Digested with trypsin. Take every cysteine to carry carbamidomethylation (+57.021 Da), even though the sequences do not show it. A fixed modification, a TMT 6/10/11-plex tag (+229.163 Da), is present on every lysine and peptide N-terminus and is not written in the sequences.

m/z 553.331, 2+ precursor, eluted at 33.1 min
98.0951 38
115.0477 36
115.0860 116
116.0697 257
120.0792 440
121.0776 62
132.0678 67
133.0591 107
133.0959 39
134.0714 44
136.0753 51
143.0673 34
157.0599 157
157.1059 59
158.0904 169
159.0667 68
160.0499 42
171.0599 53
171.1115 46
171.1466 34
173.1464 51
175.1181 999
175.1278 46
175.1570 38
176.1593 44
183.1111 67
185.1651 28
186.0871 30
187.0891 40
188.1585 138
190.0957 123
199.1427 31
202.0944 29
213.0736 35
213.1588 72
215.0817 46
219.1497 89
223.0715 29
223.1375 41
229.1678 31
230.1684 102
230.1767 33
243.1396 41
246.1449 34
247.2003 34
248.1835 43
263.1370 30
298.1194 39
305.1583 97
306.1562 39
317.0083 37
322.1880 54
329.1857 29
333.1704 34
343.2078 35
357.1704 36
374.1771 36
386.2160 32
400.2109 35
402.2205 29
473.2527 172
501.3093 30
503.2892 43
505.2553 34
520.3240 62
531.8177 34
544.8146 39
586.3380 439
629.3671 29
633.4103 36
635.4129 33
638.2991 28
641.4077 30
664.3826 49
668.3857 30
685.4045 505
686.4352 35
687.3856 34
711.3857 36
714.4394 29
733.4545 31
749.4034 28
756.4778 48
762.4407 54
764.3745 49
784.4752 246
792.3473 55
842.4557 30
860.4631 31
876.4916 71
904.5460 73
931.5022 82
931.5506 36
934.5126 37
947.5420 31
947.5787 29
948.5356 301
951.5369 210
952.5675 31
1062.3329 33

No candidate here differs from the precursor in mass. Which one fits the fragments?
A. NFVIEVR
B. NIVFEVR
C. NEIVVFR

Option C: NEIVVFR.

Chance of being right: 0.98
Peak identities:
m/z 120.0792: immonium F
m/z 158.0904: y1-NH3
m/z 175.1181: y1
m/z 185.1651: internal-IV-CO
m/z 199.1427: internal-VV
m/z 213.1588: internal-IV
m/z 230.1684: intact tag
m/z 305.1583: y2-NH3
m/z 322.1880: y2
m/z 473.2527: b2
m/z 503.2892: y4-NH3
m/z 520.3240: y4
m/z 544.8146: parent-NH3^2
m/z 586.3380: b3
m/z 633.4103: y5
m/z 668.3857: b4-NH3
m/z 685.4045: b4
m/z 756.4778: a5
m/z 762.4407: y6
m/z 784.4752: b5
m/z 931.5506: b6